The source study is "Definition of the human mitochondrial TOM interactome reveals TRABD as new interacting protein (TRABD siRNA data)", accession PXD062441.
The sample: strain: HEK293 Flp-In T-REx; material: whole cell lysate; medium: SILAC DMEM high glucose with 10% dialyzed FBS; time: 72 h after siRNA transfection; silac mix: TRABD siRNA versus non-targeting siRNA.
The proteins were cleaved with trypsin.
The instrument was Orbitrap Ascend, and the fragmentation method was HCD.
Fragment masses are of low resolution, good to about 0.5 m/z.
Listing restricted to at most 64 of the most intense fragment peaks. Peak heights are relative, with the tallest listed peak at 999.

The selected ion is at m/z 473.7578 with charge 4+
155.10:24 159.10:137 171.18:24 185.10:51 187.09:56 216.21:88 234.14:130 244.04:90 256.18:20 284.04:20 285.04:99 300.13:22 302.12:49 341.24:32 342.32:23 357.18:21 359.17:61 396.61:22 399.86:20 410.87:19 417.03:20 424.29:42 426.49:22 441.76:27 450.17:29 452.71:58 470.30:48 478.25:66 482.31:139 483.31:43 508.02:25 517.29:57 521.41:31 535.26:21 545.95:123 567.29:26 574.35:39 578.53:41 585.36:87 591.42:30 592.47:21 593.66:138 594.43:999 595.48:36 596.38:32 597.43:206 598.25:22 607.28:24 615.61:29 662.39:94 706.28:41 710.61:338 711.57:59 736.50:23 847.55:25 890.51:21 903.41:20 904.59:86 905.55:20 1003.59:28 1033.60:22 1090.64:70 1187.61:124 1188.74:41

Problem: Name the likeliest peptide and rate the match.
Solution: LGWDPK[+8.0142]PGEGHLDALLR[+10.0083]
Probability correct: 0.99

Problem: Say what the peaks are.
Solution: 159.10 is Imm-W | 171.18 is b2 | 185.10 is y1 | 357.18 is b3 | 452.71 is y8++ | 482.31 is y4 | 483.31 is y4 M+1 | 517.29 is y9++ | 545.95 is y10++ | 585.36 is y11-H2O++ | 594.43 is y11++ | 597.43 is y5 | 598.25 is y5 M+1 | 662.39 is y12++ | 710.61 is y6 | 711.57 is y6 M+1 | 847.55 is y7 | 904.59 is y8 | 905.55 is y8 M+1 | 1033.60 is y9 | 1090.64 is y10 | 1187.61 is y11 | 1188.74 is y11 M+1